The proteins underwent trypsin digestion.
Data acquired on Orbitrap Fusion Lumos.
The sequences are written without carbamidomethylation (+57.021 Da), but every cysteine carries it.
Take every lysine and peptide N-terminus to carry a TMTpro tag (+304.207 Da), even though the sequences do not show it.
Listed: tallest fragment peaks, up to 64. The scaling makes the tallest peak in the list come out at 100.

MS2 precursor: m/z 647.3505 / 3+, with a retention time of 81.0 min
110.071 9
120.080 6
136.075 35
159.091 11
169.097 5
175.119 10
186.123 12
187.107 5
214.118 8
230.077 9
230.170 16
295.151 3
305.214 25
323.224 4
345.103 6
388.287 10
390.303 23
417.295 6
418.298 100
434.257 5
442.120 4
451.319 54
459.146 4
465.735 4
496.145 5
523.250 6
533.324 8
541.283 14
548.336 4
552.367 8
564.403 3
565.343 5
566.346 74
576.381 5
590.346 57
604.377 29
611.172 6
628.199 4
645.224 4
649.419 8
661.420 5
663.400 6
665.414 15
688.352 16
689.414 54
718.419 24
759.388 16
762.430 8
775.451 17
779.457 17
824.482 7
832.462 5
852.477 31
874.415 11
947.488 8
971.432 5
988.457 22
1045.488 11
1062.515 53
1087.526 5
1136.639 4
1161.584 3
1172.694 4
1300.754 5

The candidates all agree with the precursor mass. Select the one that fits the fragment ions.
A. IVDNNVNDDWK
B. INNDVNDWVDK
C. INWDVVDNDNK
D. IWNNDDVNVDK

The answer is D. b and y ions matched in the spectrum: 2 for A, 4 for B, 3 for C and 11 for D.

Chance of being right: 99%
Matched peaks: [(159.091, "imm. W"), (186.123, "int. VN-CO"), (214.118, "int. VN"), (230.077, "int. ND"), (305.214, "tag ion"), (345.103, "int. NDD"), (390.303, "a(1)"), (418.298, "b(1)"), (451.319, "y(1)"), (459.146, "int. NNDD"), (548.336, "y(2)-H2O"), (566.346, "y(2)"), (576.381, "a(2)"), (604.377, "b(2)"), (665.414, "y(3)"), (718.419, "b(3)"), (762.430, "y(4)-NH3"), (779.457, "y(4)"), (832.462, "b(4)"), (947.488, "b(5)"), (1045.488, "b(6)-NH3"), (1062.515, "b(6)"), (1161.584, "b(7)")]
Probable second peptide in the scan: LGDVYVNDAFGTAHR (3+, m/z 647.00): y(1) 175.119, y(5) 541.283, b(3) 590.346, y(6) 688.352, b(4) 689.414, y(7) 759.388, b(5) 852.477, y(8) 874.415, y(9) 988.457, y(10) 1087.526